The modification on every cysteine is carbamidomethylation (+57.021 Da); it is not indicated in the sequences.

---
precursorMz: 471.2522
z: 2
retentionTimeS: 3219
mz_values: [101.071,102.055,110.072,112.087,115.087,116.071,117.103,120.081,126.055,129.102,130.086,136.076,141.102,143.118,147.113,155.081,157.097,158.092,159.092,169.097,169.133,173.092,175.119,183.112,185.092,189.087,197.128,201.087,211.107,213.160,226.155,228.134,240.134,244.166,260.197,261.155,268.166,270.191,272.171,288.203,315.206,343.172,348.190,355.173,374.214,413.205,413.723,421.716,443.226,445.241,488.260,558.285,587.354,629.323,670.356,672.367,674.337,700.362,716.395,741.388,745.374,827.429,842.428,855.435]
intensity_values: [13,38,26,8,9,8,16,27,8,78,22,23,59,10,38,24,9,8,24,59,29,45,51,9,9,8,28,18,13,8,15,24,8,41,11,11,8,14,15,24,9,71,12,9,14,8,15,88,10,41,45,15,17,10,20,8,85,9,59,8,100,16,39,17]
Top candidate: VPAWNAQR, probability 99%
Modified residues: none
Molecular formula: C42H64N14O11
Error: +2.1 ppm
Matched intensity: 34%
Cleavages seen: 6 of 7
Species: Homo sapiens
Observed mass: 940.490 Da
Order not fixed by the main ion series: A6-Q7
Fragment annotation: 175.119 y1, 374.214 y3, 488.260 y4, 674.337 y5, 745.374 y6, 842.428 y7, 421.716 y7^2+, 197.128 b2, 268.166 b3, 158.092 y1-NH3, 413.205 y7-NH3^2+, 169.133 a2, 101.071 imm. Q, 112.087 imm. R-NH3, 159.092 imm. W
Further peaks fit a co-eluting peptide: RIPSTDANLPSGGK, 3+, precursor 471.59. Ions: 147.113 y1, 261.155 y3, 270.191 b2, 348.190 y4, 445.241 y5, 670.356 b6, 672.367 y7, 741.388 b7, 855.435 b8

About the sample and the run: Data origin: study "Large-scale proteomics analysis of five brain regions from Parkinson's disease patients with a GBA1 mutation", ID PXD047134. The sample analysed here came from Homo sapiens. The sample: material: brain tissue; clinical group: idiopathic Parkinson's disease. The enzyme used for digestion was trypsin. Spectra were recorded on Q Exactive HF using HCD fragmentation.